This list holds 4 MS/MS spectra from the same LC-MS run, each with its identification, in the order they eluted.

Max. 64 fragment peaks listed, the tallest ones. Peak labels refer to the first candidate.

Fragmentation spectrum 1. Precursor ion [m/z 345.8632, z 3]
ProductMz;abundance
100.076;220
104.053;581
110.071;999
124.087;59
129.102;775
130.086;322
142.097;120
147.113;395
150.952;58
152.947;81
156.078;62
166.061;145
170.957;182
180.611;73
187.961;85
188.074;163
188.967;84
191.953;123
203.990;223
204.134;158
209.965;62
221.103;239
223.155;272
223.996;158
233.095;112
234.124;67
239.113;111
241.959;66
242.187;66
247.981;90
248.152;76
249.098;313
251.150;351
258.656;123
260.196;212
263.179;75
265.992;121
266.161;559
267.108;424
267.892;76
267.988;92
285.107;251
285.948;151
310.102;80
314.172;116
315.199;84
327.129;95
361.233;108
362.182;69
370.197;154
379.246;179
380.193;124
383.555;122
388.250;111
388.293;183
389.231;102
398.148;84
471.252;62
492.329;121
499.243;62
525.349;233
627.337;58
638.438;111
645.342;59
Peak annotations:
ion	m/z
y1	147.113
y2	260.196
y3	388.293
y4	525.349
y4++	263.179
y5	638.438
y6++	388.250
b3	398.148
y1-H2O	129.102
y1-NH3	130.086
y2-H2O	242.187
a2	233.095
internal-EHI-H2O	362.182
internal-IHK	379.246
internal-EHI	380.193
internal-IHKL	492.329
immonium M	104.053
immonium H	110.071
Peptide matches:
  MEHIHKLK: 99%
PTMs: none | Precursor mass error: -1.7 ppm | Intensity explained: 42% | Organism: Homo sapiens | Residues whose order the peaks leave open: M1-E2

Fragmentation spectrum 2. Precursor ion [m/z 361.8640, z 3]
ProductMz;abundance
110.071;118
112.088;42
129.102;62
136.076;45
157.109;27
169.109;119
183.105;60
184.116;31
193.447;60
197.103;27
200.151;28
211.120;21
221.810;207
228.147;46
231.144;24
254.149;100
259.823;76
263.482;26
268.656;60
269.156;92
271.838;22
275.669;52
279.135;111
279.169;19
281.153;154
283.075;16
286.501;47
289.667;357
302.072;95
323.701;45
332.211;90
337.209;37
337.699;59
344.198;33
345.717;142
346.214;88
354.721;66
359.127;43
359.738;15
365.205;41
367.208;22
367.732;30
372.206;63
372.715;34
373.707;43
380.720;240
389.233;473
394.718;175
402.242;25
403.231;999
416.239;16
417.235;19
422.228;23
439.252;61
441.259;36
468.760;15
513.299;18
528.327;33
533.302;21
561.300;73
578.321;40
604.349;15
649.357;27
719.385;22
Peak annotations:
ion	m/z
y2	279.135
y6	719.385
b2	228.147
b3	365.205
b3++	183.105
b4	422.228
b5	578.321
b5++	289.667
b6++	346.214
b7++	403.231
b2-NH3	211.120
b5-NH3	561.300
b5-NH3++	281.153
b6-NH3++	337.699
b7-NH3++	394.718
a2	200.151
a3	337.209
internal-GRIN	441.259
immonium H	110.071
immonium R-NH3	112.088
immonium Y	136.076
Peptide matches:
  RAHGRINPY: 99%
PTMs: none | Precursor mass error: -2.9 ppm | Intensity explained: 48% | Organism: Homo sapiens | Residues whose order the peaks leave open: R1-A2, P8-Y9

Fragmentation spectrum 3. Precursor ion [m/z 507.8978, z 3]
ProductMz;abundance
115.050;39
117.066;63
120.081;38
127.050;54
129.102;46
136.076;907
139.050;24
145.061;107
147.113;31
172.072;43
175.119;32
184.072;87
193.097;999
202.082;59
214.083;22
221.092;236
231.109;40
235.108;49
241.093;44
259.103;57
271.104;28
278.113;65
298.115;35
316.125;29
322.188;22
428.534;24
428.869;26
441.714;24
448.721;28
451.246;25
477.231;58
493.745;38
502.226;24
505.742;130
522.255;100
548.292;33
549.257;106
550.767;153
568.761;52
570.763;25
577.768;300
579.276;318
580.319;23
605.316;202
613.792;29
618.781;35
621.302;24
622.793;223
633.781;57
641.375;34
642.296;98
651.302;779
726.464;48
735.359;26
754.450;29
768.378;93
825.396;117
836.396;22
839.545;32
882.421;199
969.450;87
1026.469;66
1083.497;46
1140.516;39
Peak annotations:
ion	m/z
y2	322.188
y9++	493.745
y10++	522.255
y11++	550.767
y12++	579.276
y13++	622.793
y14++	651.302
b2	221.092
b3	278.113
y4-NH3	548.292
y5-NH3	605.316
y6-NH3	768.378
y7-NH3	825.396
y8-NH3	882.421
y8-NH3++	441.714
y9-NH3	969.450
y10-NH3	1026.469
y11-NH3	1083.497
y12-NH3	1140.516
y12-NH3++	570.763
y13-H2O++	613.792
y14-H2O++	642.296
a2	193.097
precursor-NH3+++	502.226
internal-GG	115.050
internal-GS-CO	117.066
internal-GS-H2O	127.050
internal-GS	145.061
internal-GGG	172.072
internal-GSG-H2O	184.072
internal-GSG	202.082
internal-GSGG	259.103
immonium F	120.081
immonium Y	136.076
Peptide matches:
  GYGSGGGSGGYGSRRF: 90%
PTMs: none | Precursor mass error: -2.7 ppm | Intensity explained: 79% | Organism: Homo sapiens | Residues whose order the peaks leave open: G1-Y2, S8-R14, R15-F16

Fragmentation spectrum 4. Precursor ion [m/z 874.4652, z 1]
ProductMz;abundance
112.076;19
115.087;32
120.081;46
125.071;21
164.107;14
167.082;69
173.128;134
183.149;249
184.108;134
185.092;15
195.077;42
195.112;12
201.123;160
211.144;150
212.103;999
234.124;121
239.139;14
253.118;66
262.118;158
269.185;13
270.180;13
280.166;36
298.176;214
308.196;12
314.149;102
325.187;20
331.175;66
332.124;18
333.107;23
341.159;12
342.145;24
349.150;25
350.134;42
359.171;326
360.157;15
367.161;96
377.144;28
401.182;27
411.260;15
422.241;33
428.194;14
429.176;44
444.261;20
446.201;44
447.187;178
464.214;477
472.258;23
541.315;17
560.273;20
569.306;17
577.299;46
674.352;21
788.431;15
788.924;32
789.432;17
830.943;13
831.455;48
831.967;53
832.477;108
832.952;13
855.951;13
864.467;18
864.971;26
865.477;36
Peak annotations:
ion	m/z
y2	253.118
y3	367.161
y4	464.214
y5	577.299
y6	674.352
b2	201.123
b3	298.176
b4	411.260
y3-H2O	349.150
y4-H2O	446.201
y4-NH3	447.187
y5-NH3	560.273
a2	173.128
a3	270.180
internal-PLP	308.196
internal-LPN	325.187
internal-PNF	359.171
internal-PLPN	422.241
internal-LPNF	472.258
internal-PLPNF	569.306
immonium F	120.081
Peptide matches:
  SLPLPNFS: 95%
PTMs: none | Precursor mass error: -1.9 ppm | Intensity explained: 40% | Organism: Homo sapiens | Residues whose order the peaks leave open: S1-L2, F7-S8

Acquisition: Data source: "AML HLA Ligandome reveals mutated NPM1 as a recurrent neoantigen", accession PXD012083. This one is from Homo sapiens. Recorded for this sample: material: peripheral blood mononuclear cells; clinical group: acute myeloid leukemia; extract: HLA-bound peptides (immunoprecipitation). Proteolytic digestion was not part of the sample preparation. Fragmented using HCD.